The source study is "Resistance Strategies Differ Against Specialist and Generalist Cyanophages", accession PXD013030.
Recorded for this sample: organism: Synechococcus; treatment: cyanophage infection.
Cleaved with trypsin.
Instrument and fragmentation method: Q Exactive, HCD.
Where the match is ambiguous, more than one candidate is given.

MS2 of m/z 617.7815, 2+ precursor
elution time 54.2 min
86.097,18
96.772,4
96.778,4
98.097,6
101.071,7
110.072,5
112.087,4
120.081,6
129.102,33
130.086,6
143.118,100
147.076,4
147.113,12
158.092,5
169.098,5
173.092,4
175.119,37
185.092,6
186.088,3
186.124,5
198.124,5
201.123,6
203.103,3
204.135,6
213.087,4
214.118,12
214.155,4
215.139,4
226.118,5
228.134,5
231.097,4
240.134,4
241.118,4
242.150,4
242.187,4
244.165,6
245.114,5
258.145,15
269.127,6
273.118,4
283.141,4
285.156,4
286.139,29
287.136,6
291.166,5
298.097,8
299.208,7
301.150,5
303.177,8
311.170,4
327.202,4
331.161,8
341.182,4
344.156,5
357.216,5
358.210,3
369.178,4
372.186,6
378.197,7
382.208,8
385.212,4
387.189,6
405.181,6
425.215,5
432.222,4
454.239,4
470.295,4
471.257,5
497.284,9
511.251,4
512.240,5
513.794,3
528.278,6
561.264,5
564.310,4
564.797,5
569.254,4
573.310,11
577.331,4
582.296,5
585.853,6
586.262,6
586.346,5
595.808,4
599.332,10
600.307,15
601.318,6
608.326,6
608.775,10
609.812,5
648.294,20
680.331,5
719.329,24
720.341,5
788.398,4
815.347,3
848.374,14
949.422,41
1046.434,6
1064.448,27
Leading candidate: (+57.02)-LDTEASEEQR (80%) / something else (20%)
Observed mass: 1233.548 Da
Fragment matches:
immonium L/I	86.097
immonium Q	101.071
immonium R-NH3	112.087
a(1)	143.118
y(1)-NH3	158.092
y(1)	175.119
int(TE-CO)	203.103
int(TE-H2O)	213.087
int(TE)	231.097
a(2)	258.145
b(2)	286.139
y(2)	303.177
b(3)-H2O	369.178
b(3)	387.189
y(3)	432.222
y(4)	561.264
b(5)-H2O	569.254
prec-H2O^2+	608.775
y(5)	648.294
y(6)	719.329
y(7)	848.374
y(8)	949.422
y(9)-H2O	1046.434
y(9)	1064.448